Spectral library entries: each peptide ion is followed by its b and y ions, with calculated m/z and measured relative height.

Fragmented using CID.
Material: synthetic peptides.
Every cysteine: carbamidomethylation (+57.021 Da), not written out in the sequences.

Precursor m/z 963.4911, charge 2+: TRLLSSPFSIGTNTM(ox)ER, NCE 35
mz:304.162 ab:7 (y2)
mz:371.240 ab:10 (b3)
mz:484.324 ab:10 (b4)
mz:552.245 ab:7 (y4)
mz:571.356 ab:10 (b5)
mz:580.327 ab:3 (b11(2+))
mz:586.274 ab:10 (y10(2+))
mz:630.851 ab:17 (b12(2+))
mz:634.801 ab:7 (y11(2+))
mz:658.388 ab:41 (b6)
mz:666.288 ab:10 (y5)
mz:687.872 ab:7 (b13(2+))
mz:738.396 ab:10 (b14(2+))
mz:755.441 ab:7 (b7)
mz:767.335 ab:17 (y6)
mz:778.375 ab:14 (y14(2+))
mz:824.357 ab:100 (y7)
mz:834.917 ab:10 (y15(2+))
mz:876.435 ab:21 (b16(2+))
mz:902.509 ab:66 (b8)
mz:912.967 ab:10 (y16(2+))
mz:937.441 ab:28 (y8)
mz:989.541 ab:28 (b9)
mz:1024.473 ab:10 (y9)
mz:1102.625 ab:45 (b10)
mz:1159.647 ab:17 (b11)
mz:1171.541 ab:7 (y10)
mz:1260.695 ab:24 (b12)
mz:1268.594 ab:59 (y11)
mz:1355.626 ab:24 (y12)
mz:1374.738 ab:24 (b13)
mz:1442.658 ab:21 (y13)
mz:1475.785 ab:10 (b14)
mz:1555.742 ab:3 (y14)
mz:1622.821 ab:10 (b15)
mz:1668.826 ab:17 (y15)
mz:1751.863 ab:41 (b16)

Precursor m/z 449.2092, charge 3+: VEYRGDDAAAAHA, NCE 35
mz:220.616 ab:2 (y5(2+))
mz:227.114 ab:2 (y2)
mz:229.118 ab:18 (b2)
mz:256.135 ab:2 (y6(2+))
mz:298.151 ab:6 (y3)
mz:313.648 ab:1 (y7(2+))
mz:360.669 ab:3 (b6(2+))
mz:369.188 ab:22 (y4)
mz:371.162 ab:4 (y8(2+))
mz:392.182 ab:2 (b3)
mz:399.672 ab:4 (y9(2+))
mz:418.183 ab:10 (b7(2+))
mz:440.225 ab:54 (y5)
mz:477.723 ab:4 (y10(2+))
mz:489.220 ab:8 (b9(2+))
mz:511.262 ab:6 (y6)
mz:524.738 ab:2 (b10(2+))
mz:559.255 ab:100 (y11(2+))
mz:560.257 ab:87 (b11(2+))
mz:623.776 ab:47 (y12(2+))
mz:626.289 ab:3 (y7)
mz:628.786 ab:1 (b12(2+))
mz:720.331 ab:1 (b6)
mz:835.358 ab:2 (b7)
mz:906.395 ab:3 (b8)

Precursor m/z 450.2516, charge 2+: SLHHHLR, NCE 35
mz:175.119 ab:6 (y1)
mz:201.123 ab:2 (b2)
mz:281.664 ab:10 (y4(2+))
mz:288.203 ab:5 (y2)
mz:338.182 ab:20 (b3)
mz:350.194 ab:100 (y5(2+))
mz:363.196 ab:1 (b6(2+))
mz:406.736 ab:4 (y6(2+))
mz:425.262 ab:30 (y3)
mz:475.241 ab:8 (b4)
mz:562.321 ab:51 (y4)
mz:612.300 ab:4 (b5)
mz:699.380 ab:8 (y5)
mz:725.384 ab:6 (b6)

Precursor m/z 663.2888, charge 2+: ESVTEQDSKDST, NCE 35
mz:316.150 ab:3 (b3)
mz:326.643 ab:4 (y6(2+))
mz:417.198 ab:3 (b4)
mz:450.219 ab:8 (y4)
mz:505.717 ab:5 (y9(2+))
mz:537.251 ab:14 (y5)
mz:546.241 ab:9 (b5)
mz:555.251 ab:6 (y10(2+))
mz:560.244 ab:19 (b10(2+))
mz:598.768 ab:5 (y11(2+))
mz:603.760 ab:100 (b11(2+))
mz:652.278 ab:15 (y6)
mz:674.299 ab:4 (b6)
mz:780.337 ab:18 (y7)
mz:789.326 ab:6 (b7)
mz:876.358 ab:5 (b8)
mz:909.380 ab:10 (y8)
mz:1004.453 ab:14 (b9)
mz:1010.427 ab:18 (y9)
mz:1109.496 ab:4 (y10)
mz:1119.480 ab:16 (b10)
mz:1206.512 ab:5 (b11)

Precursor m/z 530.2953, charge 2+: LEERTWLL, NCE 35
mz:243.134 ab:9 (b2)
mz:245.186 ab:16 (y2)
mz:372.177 ab:3 (b3)
mz:408.206 ab:10 (b6(2+))
mz:409.232 ab:1 (y6(2+))
mz:431.265 ab:4 (y3)
mz:464.748 ab:100 (b7(2+))
mz:473.753 ab:11 (y7(2+))
mz:629.325 ab:5 (b5)
mz:688.414 ab:4 (y5)
mz:815.405 ab:36 (b6)
mz:817.457 ab:26 (y6)
mz:928.489 ab:36 (b7)
mz:946.499 ab:3 (y7)

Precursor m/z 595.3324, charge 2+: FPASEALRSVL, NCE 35
mz:231.170 ab:1 (y2)
mz:245.128 ab:15 (b2)
mz:316.166 ab:11 (b3)
mz:318.202 ab:1 (y3)
mz:329.716 ab:3 (y6(2+))
mz:394.237 ab:3 (y7(2+))
mz:403.198 ab:5 (b4)
mz:436.735 ab:12 (b8(2+))
mz:437.753 ab:3 (y8(2+))
mz:473.272 ab:3 (y9(2+))
mz:474.303 ab:21 (y4)
mz:480.251 ab:40 (b9(2+))
mz:521.798 ab:78 (y10(2+))
mz:529.785 ab:100 (b10(2+))
mz:532.240 ab:11 (b5)
mz:587.388 ab:17 (y5)
mz:603.277 ab:2 (b6)
mz:658.425 ab:30 (y6)
mz:716.361 ab:6 (b7)
mz:787.467 ab:20 (y7)
mz:872.462 ab:12 (b8)
mz:874.499 ab:41 (y8)
mz:945.536 ab:47 (y9)
mz:959.495 ab:12 (b9)
mz:1042.589 ab:5 (y10)
mz:1058.563 ab:9 (b10)

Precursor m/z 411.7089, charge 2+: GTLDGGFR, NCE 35
mz:159.076 ab:22 (b2)
mz:175.119 ab:3 (y1)
mz:272.160 ab:7 (b3)
mz:322.187 ab:5 (y2)
mz:332.674 ab:60 (y6(2+))
mz:379.209 ab:13 (y3)
mz:383.198 ab:5 (y7(2+))
mz:387.187 ab:35 (b4)
mz:436.230 ab:56 (y4)
mz:444.209 ab:4 (b5)
mz:501.230 ab:2 (b6)
mz:551.257 ab:100 (y5)
mz:648.299 ab:2 (b7)
mz:664.341 ab:80 (y6)

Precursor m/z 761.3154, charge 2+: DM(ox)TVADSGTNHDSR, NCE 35
mz:262.151 ab:19 (y2)
mz:263.070 ab:4 (b2)
mz:364.117 ab:5 (b3)
mz:377.178 ab:3 (y3)
mz:463.186 ab:7 (b4)
mz:514.237 ab:6 (y4)
mz:530.226 ab:3 (y10(2+))
mz:534.223 ab:4 (b5)
mz:579.760 ab:2 (y11(2+))
mz:628.280 ab:4 (y5)
mz:630.284 ab:11 (y12(2+))
mz:649.250 ab:10 (b6)
mz:703.802 ab:20 (y13(2+))
mz:729.327 ab:100 (y6)
mz:736.282 ab:1 (b7)
mz:786.349 ab:12 (y7)
mz:873.381 ab:43 (y8)
mz:894.351 ab:1 (b9)
mz:988.408 ab:21 (y9)
mz:1059.445 ab:46 (y10)
mz:1145.453 ab:3 (b11)
mz:1158.513 ab:8 (y11)
mz:1259.561 ab:6 (y12)
mz:1260.480 ab:27 (b12)

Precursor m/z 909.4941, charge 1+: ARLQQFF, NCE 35
mz:313.155 ab:11 (y2)
mz:341.230 ab:19 (b3)
mz:441.213 ab:13 (y3)
mz:469.288 ab:25 (b4)
mz:569.272 ab:15 (y4)
mz:597.347 ab:40 (b5)
mz:682.356 ab:19 (y5)
mz:744.415 ab:100 (b6)
mz:838.457 ab:4 (y6)

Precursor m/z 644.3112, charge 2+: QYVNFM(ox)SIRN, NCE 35
mz:289.162 ab:28 (y2)
mz:292.129 ab:7 (b2)
mz:391.198 ab:9 (b3)
mz:392.195 ab:4 (y6(2+))
mz:402.246 ab:7 (y3)
mz:449.216 ab:11 (y7(2+))
mz:489.278 ab:33 (y4)
mz:498.750 ab:7 (y8(2+))
mz:505.241 ab:6 (b4)
mz:578.284 ab:24 (b9(2+))
mz:580.282 ab:6 (y9(2+))
mz:636.313 ab:100 (y5)
mz:783.382 ab:35 (y6)
mz:799.344 ab:4 (b6)
mz:897.425 ab:35 (y7)
mz:996.493 ab:20 (y8)
mz:999.460 ab:6 (b8)

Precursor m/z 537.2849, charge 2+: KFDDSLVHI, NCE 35
mz:269.161 ab:40 (y2)
mz:276.171 ab:4 (b2)
mz:368.229 ab:6 (y3)
mz:391.198 ab:9 (b3)
mz:471.738 ab:100 (b8(2+))
mz:481.313 ab:59 (y4)
mz:506.225 ab:21 (b4)
mz:568.345 ab:20 (y5)
mz:683.372 ab:11 (y6)
mz:706.341 ab:7 (b6)
mz:798.399 ab:26 (y7)
mz:805.409 ab:79 (b7)
mz:942.468 ab:4 (b8)
mz:945.468 ab:51 (y8)

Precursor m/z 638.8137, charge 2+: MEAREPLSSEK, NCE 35
mz:261.090 ab:3 (b2)
mz:276.155 ab:2 (y2)
mz:357.666 ab:1 (b6(2+))
mz:363.187 ab:7 (y3)
mz:414.208 ab:2 (b7(2+))
mz:450.219 ab:10 (y4)
mz:488.229 ab:4 (b4)
mz:501.240 ab:2 (b9(2+))
mz:508.772 ab:100 (y9(2+))
mz:563.304 ab:1 (y5)
mz:565.761 ab:2 (b10(2+))
mz:573.293 ab:4 (y10(2+))
mz:617.271 ab:15 (b5)
mz:660.356 ab:14 (y6)
mz:714.324 ab:1 (b6)
mz:789.399 ab:3 (y7)
mz:827.408 ab:18 (b7)
mz:914.440 ab:12 (b8)
mz:945.500 ab:1 (y8)
mz:1001.472 ab:11 (b9)
mz:1016.537 ab:5 (y9)
mz:1130.515 ab:29 (b10)

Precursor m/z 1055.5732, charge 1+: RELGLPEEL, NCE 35
mz:399.235 ab:3 (b3)
mz:456.257 ab:10 (b4)
mz:487.240 ab:21 (y4)
mz:569.341 ab:24 (b5)
mz:600.324 ab:2 (y5)
mz:666.393 ab:6 (b6)
mz:770.429 ab:1 (y7)
mz:795.436 ab:100 (b7)
mz:899.472 ab:2 (y8)
mz:924.479 ab:87 (b8)